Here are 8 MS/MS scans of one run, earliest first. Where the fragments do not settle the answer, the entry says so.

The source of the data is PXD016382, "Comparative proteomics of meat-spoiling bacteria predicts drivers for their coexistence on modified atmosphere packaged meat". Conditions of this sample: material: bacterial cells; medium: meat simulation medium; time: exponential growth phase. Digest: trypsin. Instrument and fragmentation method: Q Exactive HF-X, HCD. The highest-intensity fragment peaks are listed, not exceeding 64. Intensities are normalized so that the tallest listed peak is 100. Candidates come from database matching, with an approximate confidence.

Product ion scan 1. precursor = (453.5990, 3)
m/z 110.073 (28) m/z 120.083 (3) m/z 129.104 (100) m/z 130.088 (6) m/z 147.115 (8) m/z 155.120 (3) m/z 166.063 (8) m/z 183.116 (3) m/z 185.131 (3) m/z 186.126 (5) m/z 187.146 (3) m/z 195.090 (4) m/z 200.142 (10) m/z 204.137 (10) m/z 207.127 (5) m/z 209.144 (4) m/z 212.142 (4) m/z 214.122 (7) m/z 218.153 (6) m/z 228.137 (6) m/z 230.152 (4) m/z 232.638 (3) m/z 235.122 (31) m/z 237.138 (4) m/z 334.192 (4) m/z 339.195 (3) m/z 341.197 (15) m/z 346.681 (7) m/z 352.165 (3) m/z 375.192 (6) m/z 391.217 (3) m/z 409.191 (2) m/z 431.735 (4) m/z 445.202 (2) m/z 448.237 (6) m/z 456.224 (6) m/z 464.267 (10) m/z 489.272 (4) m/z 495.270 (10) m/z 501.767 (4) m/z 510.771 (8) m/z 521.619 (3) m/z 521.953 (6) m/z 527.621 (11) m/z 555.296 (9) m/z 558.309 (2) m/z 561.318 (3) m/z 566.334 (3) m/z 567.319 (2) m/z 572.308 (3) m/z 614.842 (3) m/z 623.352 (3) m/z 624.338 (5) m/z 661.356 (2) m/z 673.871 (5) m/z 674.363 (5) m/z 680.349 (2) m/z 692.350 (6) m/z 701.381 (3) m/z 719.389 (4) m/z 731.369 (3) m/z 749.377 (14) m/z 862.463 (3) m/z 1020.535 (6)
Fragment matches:
y1 +K	147.115
y2 +A	218.153
y12^2	623.352
b2 +IN	228.137
y1-H2O	129.104
y1-NH3	130.088
y12-NH3^2	614.842
a2	200.142
Proposed sequence: INTTGKNEVAIAK (prob. 0.90)
Precursor mass error: +13.7 ppm
Intensity explained: 30%
Protein match: ArgE/DapE family deacylase (KII88_01210, A0AB35FXL8)
Order not shown by the fragments: T3-I11

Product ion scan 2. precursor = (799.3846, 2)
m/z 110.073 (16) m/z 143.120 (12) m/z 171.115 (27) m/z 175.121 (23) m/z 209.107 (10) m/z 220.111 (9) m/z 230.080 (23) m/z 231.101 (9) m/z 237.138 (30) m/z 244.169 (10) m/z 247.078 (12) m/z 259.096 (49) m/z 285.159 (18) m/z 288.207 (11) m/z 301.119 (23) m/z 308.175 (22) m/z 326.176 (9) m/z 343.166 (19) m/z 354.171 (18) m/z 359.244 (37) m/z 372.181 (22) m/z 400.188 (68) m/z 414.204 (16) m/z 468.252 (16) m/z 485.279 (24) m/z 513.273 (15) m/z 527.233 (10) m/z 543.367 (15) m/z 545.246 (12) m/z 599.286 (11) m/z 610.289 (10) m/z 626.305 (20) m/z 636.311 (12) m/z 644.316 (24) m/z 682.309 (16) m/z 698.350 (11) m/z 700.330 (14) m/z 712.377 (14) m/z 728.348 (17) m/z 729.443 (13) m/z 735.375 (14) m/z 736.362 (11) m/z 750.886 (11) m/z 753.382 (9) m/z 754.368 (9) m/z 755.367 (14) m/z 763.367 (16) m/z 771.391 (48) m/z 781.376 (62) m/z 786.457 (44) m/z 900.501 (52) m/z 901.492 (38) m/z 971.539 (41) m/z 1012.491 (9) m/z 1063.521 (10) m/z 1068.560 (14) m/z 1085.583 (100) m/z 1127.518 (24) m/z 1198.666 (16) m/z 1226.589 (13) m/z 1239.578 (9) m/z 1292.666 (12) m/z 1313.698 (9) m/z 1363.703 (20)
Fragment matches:
y5	636.311
y6^2 +Y	400.188
y8 +NV	1012.491
y9 +D	1127.518
y10 +V	1226.589
b2 +EE	259.096
b3 +I	372.181
b6 +VDN	700.330
y6-CH4SO	735.375
y9-CH4SO	1063.521
b3-H2O	354.171
b6-H2O	682.309
b7-H2O	781.376
a2	231.101
Proposed sequence: EEIVDNVYDQM(ox)VK (prob. 0.99)
Precursor mass error: +12.8 ppm
Intensity explained: 25%
Protein match: Alpha-galactosidase (KII88_02205, A0AB35FY71)
Order not shown by the fragments: D9-K13

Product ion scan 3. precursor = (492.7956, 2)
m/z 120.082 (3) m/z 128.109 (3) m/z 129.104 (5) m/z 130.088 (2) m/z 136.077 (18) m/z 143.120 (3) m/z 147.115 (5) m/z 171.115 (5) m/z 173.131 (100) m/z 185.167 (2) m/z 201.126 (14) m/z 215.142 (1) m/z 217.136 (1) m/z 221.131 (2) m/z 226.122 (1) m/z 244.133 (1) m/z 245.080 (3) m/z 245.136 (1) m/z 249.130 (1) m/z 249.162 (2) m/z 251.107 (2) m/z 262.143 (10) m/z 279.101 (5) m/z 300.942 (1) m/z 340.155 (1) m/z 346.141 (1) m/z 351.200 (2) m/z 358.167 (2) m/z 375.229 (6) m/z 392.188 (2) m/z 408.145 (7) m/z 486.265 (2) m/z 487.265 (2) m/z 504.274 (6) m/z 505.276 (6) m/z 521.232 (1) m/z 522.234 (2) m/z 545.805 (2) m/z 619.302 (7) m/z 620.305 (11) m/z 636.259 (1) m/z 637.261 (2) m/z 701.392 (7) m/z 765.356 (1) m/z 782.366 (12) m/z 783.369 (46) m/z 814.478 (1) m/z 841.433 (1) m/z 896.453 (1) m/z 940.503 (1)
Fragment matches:
y1 +K	147.115
y6	701.392
y6^2	351.200
y7 +L	814.478
b2 +VA	171.115
y1-H2O	129.104
y1-NH3	130.088
a2	143.120
Proposed sequence: VALPQLESK (prob. 0.90)
Precursor mass error: +11.7 ppm
Intensity explained: 9%
Order not shown by the fragments: V1-A2, P4-S8

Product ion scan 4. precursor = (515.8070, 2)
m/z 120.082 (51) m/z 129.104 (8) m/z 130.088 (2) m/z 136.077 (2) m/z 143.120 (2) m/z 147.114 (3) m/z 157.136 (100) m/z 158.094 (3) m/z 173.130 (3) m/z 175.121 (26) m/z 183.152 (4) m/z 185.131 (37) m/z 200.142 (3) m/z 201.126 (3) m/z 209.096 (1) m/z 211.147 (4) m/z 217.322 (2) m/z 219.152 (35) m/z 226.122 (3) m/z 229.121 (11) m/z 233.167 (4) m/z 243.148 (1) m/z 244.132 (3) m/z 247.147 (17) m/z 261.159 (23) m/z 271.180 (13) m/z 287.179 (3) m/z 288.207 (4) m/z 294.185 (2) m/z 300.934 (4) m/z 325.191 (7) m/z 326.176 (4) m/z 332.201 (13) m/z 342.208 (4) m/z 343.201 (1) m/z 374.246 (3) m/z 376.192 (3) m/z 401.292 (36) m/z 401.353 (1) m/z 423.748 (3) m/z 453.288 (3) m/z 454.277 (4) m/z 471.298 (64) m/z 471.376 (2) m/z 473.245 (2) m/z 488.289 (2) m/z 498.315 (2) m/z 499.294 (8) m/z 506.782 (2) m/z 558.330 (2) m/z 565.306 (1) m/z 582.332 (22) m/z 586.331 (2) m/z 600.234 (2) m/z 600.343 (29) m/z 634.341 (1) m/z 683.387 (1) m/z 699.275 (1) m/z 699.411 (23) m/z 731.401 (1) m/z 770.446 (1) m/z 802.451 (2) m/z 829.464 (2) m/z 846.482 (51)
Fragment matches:
y1 +K	147.114
y2 +N	261.159
y3 +I	374.246
y4 +P	471.298
y5 +E	600.343
y6 +V	699.411
y7 +F	846.482
y7^2	423.748
b2 +AI	185.131
b3 +F	332.201
y1-H2O	129.104
y1-NH3	130.088
y2-H2O	243.148
y2-NH3	244.132
y4-H2O	453.288
y5-H2O	582.332
a2	157.136
int(PI-CO)	183.152
int(VE-CO)	201.126
int(PI)	211.147
int(FV-CO)	219.152
int(VE)	229.121
int(FV)	247.147
int(PIN)	325.191
int(VEP)	326.176
int(FVE)	376.192
int(FVEP)	473.245
Imm-F	120.082
Proposed sequence: AIFVEPINK (prob. 0.99)
Precursor mass error: +13.1 ppm
Intensity explained: 77%
Order not shown by the fragments: A1-I2

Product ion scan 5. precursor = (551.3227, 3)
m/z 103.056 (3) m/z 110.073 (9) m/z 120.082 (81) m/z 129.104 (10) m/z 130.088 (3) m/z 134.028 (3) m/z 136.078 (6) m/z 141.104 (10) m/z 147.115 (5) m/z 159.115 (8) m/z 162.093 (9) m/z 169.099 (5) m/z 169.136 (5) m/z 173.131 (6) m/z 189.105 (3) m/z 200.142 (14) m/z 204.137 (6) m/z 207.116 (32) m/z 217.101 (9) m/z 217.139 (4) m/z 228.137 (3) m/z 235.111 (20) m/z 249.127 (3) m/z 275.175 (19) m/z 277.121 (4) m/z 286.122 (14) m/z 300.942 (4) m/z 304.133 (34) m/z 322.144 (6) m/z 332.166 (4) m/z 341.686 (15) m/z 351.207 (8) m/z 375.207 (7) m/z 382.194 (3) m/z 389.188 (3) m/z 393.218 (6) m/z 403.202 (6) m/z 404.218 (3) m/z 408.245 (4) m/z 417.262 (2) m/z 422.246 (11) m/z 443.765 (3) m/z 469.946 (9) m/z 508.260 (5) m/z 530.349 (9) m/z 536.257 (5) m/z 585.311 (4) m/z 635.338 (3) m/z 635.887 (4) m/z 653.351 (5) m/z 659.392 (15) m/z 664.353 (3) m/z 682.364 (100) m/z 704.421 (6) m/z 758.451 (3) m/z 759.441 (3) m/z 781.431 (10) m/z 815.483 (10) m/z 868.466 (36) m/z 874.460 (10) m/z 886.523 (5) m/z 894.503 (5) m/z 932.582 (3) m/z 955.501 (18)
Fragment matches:
y1 +K	147.115
y3 +NR	417.262
y4 +L	530.349
y5 +E	659.392
y7 +GV	815.483
y7^2	408.245
y8 +A	886.523
y8^2	443.765
y12^2	635.887
y13^2 +H	704.421
y13^3	469.946
b3 +LMH	382.194
b6 +GLT	653.351
b9 +LAG	894.503
y1-H2O	129.104
y1-NH3	130.088
b6-H2O	635.338
a2	217.139
Imm-H	110.073
Proposed sequence: LMHGLTLAGVELNRK (prob. 0.90)
Precursor mass error: +13.5 ppm
Intensity explained: 17%
Protein match: Large ribosomal subunit protein bL20 (rplT, A0AB35FYJ0)
Order not shown by the fragments: L1-M2, G4-T6, N13-R14
Another precursor seems to contribute: FSSVPYAGFK (2+), giving b2 235.111, b3 322.144, y3 351.207, y4 422.246, y5 585.311, y6 682.364, y7 781.431, y8 868.466, y9 955.501

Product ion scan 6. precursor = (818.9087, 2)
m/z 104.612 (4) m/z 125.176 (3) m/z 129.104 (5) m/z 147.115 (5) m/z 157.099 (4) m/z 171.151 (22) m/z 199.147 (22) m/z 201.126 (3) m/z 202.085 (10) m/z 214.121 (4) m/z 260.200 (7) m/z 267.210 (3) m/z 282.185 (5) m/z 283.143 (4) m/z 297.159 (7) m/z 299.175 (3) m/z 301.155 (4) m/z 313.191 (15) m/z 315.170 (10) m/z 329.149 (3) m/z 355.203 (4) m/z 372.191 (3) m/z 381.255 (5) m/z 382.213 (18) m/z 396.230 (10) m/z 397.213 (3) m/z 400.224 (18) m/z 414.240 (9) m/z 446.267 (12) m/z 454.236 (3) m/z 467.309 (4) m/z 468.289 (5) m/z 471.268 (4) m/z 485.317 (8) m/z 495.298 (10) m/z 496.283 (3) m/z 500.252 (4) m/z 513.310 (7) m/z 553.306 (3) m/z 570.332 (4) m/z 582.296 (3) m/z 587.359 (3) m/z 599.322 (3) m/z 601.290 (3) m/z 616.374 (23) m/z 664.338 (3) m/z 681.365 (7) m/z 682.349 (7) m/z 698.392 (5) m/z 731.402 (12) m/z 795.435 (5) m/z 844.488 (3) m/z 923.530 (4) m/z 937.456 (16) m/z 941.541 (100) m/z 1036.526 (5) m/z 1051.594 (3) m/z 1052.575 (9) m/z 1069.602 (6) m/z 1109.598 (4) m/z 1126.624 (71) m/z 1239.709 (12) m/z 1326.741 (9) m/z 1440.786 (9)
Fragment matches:
y1 +K	147.115
y9	937.456
y10 +V	1036.526
b2 +GV	157.099
b6	601.290
b7-H2O	682.349
a2	129.104
Proposed sequence: GVESDIVPATGMAFDK (prob. 0.90)
Precursor mass error: +13.1 ppm
Intensity explained: 7%
Protein match: UDP-N-acetylglucosamine--N-acetylmuramyl-(pentapeptide) pyrophosphoryl-undecaprenol N-acetylglucosamine transferase (murG, A0AB35FYG8)
Order not shown by the fragments: G1-V2, E3-I6, P8-D15

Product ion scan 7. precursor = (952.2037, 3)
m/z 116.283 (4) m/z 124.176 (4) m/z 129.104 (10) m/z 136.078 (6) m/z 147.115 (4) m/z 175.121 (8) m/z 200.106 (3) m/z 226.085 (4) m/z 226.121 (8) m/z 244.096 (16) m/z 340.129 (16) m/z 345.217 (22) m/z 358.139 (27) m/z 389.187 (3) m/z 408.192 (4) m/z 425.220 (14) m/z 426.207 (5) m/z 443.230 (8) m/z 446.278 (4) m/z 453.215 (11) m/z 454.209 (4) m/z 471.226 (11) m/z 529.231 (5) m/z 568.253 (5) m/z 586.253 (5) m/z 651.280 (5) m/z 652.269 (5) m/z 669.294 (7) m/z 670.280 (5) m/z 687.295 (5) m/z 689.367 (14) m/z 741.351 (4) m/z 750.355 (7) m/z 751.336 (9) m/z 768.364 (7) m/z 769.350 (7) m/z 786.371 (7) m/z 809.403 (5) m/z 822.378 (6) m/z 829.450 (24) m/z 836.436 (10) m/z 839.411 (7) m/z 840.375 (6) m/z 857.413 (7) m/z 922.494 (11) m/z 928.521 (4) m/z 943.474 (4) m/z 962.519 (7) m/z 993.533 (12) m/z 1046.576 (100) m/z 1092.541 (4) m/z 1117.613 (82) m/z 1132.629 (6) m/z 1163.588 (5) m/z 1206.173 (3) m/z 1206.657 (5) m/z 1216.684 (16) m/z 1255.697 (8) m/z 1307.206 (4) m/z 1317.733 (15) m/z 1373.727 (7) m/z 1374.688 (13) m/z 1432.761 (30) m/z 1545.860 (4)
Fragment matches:
y1 +K	147.115
y3 +PT	345.217
y22^2	1307.206
b21^2	1255.697
y1-H2O	129.104
Imm-Y	136.078
Proposed sequence: KILDELQQYDETILDRPQIVVPTK (prob. 0.60)

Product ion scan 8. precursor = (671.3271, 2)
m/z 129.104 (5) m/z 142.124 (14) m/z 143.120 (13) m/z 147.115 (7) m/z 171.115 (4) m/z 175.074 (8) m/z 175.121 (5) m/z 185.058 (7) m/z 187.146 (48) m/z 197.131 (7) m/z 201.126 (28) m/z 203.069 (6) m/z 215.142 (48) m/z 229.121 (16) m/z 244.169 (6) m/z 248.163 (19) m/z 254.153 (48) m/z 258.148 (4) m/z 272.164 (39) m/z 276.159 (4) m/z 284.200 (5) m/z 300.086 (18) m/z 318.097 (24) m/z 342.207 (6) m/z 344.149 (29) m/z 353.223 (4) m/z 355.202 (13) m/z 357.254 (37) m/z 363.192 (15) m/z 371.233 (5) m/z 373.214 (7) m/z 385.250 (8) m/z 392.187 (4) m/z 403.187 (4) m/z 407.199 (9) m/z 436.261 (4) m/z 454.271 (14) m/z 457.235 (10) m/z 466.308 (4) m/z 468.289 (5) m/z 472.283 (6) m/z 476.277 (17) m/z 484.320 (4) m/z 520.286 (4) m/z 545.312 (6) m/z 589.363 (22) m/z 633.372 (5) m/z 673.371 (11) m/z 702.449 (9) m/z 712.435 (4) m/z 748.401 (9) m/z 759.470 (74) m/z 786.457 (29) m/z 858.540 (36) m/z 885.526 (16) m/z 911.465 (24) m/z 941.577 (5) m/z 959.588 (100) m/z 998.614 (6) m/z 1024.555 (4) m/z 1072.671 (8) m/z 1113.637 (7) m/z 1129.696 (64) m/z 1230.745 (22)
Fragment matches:
y1 +K	147.115
y2 +E	276.159
y3 +M	407.199
y4 +L	520.286
y5 +L	633.372
y6 +D	748.401
y7 +Y	911.465
y8 +I	1024.555
b2 +DS	203.069
b3 +D	318.097
y1-H2O	129.104
y2-H2O	258.148
b2-H2O	185.058
b3-H2O	300.086
a2	175.074
Proposed sequence: DSDIYDLLMEK (prob. 0.90)
Precursor mass error: +16.9 ppm
Intensity explained: 13%
Order not shown by the fragments: D1-S2
Another precursor seems to contribute: DLDLVLQQIER (2+), giving y1 175.121, b2 229.121, b3 344.149, b4 457.235, y4 545.312, y5 673.371, y6 786.457, y7 885.526, y8 998.614, y9 1113.637